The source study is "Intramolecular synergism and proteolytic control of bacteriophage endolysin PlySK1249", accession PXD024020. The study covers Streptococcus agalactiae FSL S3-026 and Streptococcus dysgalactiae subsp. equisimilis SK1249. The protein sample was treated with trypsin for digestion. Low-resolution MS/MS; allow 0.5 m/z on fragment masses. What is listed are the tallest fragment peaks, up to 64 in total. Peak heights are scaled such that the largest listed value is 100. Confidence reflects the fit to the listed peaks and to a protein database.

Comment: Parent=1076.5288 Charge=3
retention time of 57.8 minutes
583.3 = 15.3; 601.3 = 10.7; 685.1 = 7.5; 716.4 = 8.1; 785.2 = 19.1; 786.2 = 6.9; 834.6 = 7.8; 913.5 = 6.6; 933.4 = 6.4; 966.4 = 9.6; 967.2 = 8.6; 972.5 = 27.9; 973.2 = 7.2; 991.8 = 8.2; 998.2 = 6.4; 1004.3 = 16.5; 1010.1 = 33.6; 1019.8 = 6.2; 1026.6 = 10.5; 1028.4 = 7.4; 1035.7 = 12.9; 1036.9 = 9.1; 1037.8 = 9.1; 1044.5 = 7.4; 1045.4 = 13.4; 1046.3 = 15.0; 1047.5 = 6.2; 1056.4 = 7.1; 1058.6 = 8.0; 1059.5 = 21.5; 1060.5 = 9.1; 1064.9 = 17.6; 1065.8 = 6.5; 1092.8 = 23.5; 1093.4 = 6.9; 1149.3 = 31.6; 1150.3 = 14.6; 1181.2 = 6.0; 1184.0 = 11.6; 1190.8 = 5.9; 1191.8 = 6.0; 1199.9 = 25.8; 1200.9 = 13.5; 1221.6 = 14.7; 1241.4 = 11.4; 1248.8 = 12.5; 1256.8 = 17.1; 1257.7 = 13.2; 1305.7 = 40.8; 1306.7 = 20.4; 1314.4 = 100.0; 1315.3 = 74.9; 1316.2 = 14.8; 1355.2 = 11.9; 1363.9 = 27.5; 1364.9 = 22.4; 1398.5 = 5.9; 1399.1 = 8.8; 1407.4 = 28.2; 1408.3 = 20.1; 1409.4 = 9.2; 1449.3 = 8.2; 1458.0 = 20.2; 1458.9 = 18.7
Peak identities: 785.2 is y15++, 834.6 is y16++, 1035.7 is y20++, 1092.8 is y21++, 1149.3 is y22++, 1199.9 is y23++, 1256.8 is y24++, 1314.4 is y25++, 1363.9 is y26++, 1407.4 is y27++, 1458.0 is y28++, 972.5 is y28+++, 1010.1 is y29+++, 601.3 is b6, 716.4 is b7, 1044.5 is b10, 583.3 is b6-H2O, 913.5 is b9-H2O, 1026.6 is b10-H2O or y20-H2O++
Rank 1: AEITSVDNTINSDTVVSIGHTESINPDDGVK (very likely, 90%)
Modifications: none
Chemical formula: C134H219N37O55
Monoisotopic mass: 3226.5477 Da
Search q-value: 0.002
Measured neutral mass: 3226.565 Da
Cleavage: one end was not made by the enzyme
Order taken from the database: A1-E2, S12-V15, S17-K31